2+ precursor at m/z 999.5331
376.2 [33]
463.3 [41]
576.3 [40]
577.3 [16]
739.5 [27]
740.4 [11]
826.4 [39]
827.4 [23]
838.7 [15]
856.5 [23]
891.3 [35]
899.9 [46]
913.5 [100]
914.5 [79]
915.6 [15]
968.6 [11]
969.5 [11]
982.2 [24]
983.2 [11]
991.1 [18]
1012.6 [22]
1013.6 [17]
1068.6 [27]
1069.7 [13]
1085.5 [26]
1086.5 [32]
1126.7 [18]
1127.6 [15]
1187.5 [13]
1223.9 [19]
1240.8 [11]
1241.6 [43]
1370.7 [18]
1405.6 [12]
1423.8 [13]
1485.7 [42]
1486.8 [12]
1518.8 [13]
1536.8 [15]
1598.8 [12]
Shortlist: {"TVSLLDENNVSSYLSK(tmt)": 0.99}
Mods: a TMT 6/10/11-plex tag on K16; Molecular formula: C84[13C]4H145N20[15N]O31; Monoisotopic mass: 1997.0520 Da; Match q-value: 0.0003; From protein: DNA-dependent protein kinase catalytic subunit (PRKDC, P78527); Protein positions: 3303-3318; Taxon: Homo sapiens; Neutral mass: 1997.052 Da; Order not fixed by the main ion series: T1-V2, S3-E7
Fragment ions: {"y1": 376.2, "y2": 463.3, "y3": 576.3, "y3 13C": 577.3, "y4": 739.5, "y5": 826.4, "y5 13C": 827.4, "y14²⁺": 899.9, "y6": 913.5, "y7": 1012.6, "y7 13C": 1013.6, "b10-NH3": 1068.6, "b10-NH3 13C": 1069.7, "b10": 1085.5, "y8": 1126.7, "y8 13C": 1127.6, "y9": 1240.8, "b12-H2O": 1241.6, "b13-NH3": 1405.6, "b14-NH3": 1518.8}

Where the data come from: Sample species: Homo sapiens. Live SH-SY5Y cells treated with probe (5 µM) ± competitor (25 µM) 30 min; lysis, CuAAC click to biotin-azide, MeOH/CHCl3 precipitation, reduction/alkylation, streptavidin enrichment, on-bead trypsin digestion, TMT labelling, fractionation; Orbitrap Fusion Lumos. Sample details: strain: SH-SY5Y; material: cell lysate; extract: streptavidin enrichment of probe-labelled proteins. Digestion protease: trypsin. MS/MS on Orbitrap Fusion Lumos, fragmentation by CID. Expect fragment mass errors of up to 0.5 m/z.